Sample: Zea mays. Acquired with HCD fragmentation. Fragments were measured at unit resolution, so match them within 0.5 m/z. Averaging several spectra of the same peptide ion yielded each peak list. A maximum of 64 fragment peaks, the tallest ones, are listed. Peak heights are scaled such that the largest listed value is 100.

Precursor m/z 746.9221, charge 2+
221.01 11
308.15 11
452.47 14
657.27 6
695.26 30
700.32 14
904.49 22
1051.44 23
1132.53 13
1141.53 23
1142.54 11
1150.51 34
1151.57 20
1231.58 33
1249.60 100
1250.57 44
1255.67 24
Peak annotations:
1141.53 → y10
695.26 → b6
1051.44 → b9
1150.51 → b10
1249.60 → b11
221.01 → b2-H2O
904.49 → b8-H2O
1132.53 → b10-H2O
1231.58 → b11-H2O
1142.54 → y10 13C
1151.57 → b10 13C
1250.57 → b11 13C
Putative IDs:
1. HTLVEDKVEVVPK, 90%
Mods: none; Matched intensity: 84%; Bond coverage: 5 of 12; Order taken from the database: H1-L3, V4-D6, K7-E9, P12-K13